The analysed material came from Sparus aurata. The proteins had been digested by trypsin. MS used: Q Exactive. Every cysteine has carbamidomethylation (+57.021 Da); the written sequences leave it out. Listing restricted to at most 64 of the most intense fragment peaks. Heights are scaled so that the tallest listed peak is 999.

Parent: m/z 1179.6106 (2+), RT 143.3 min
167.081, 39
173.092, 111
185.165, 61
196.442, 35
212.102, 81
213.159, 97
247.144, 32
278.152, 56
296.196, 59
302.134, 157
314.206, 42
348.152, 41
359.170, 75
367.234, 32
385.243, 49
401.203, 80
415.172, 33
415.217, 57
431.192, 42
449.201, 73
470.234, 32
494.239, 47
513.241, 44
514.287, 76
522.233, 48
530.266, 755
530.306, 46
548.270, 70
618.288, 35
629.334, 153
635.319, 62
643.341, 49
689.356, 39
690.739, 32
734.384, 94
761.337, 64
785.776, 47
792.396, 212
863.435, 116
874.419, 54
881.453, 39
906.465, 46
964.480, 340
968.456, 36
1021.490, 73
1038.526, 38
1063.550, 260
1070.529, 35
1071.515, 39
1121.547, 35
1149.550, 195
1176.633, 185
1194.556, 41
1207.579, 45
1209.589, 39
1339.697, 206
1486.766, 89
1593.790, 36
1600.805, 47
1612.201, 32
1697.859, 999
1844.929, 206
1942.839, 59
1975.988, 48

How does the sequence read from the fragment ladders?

The precursor ion at m/z 1179.6106 carries charge 2+, so its neutral mass is 2357.207 Da.

y ladder from the C-terminus, baseline water + proton = 19.018:
y ion 530.266: +511.248 = an unassigned stretch
y ion 629.334: +99.068 = V
y ion 792.396: +163.062 = Y
y ion 863.435: +71.039 = A
y ion 964.480: +101.045 = T
y ion 1063.550: +99.070 = V
y ion 1176.633: +113.083 = L/I
y ion 1339.697: +163.064 = Y
y ion 1486.766: +147.069 = F
y ion 1600.805: +114.039 = N
y ion 1697.859: +97.054 = P
y ion 1844.929: +147.070 = F
From the end of the y ladder to the whole peptide (MH+): 513.28 = an unassigned stretch

b ladder, read from the N-terminal end, beginning with a proton (1.007):
b2 213.159: +212.152 = a gap that could be L/I + V
b3 314.206: +101.047 = T
b4 385.243: +71.037 = A
b5 514.287: +129.044 = E

Combined: [gap 212.152]TAEFPNFYLVTAYV[gap 511.248]. These steps give only the mass of each gap. Each L may be isoleucine.

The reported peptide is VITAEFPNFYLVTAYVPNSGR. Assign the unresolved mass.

212.152 Da is VI, whose residues add up to 212.152.
511.248 Da is PNSGR, whose residues add up to 511.250.
Its calculated mass is 2357.206 Da, and the precursor gives 2357.207.

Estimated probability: 99%
Marked peaks: 173.092 -> internal-TA; 185.165 -> a2; 212.102 -> internal-PN; 213.159 -> b2; 296.196 -> b3-H2O; 302.134 -> internal-TAE; 314.206 -> b3; 348.152 -> internal-AEF; 359.170 -> internal-FPN; 367.234 -> b4-H2O; 385.243 -> b4; 415.217 -> internal-ITAE; 449.201 -> internal-TAEF; 513.241 -> y5-NH3; 514.287 -> b5; 522.233 -> internal-PNFY; 530.266 -> y5; 629.334 -> y6; 635.319 -> internal-PNFYL; 643.341 -> b6-H2O; 734.384 -> internal-PNFYLV; 792.396 -> y7; 863.435 -> y8; 964.480 -> y9; 1063.550 -> y10; 1176.633 -> y11; 1339.697 -> y12; 1486.766 -> y13; 1600.805 -> y14; 1697.859 -> y15; 1844.929 -> y16
Apparently also in the isolation window: FRCPEALFQPSFLGMESCGIHETTFNSIMK (3+), giving 278.152 -> y2; 761.337 -> b6; 874.419 -> b7; 1021.490 -> b8; 1149.550 -> b9; 1207.579 -> y10; 1593.790 -> b13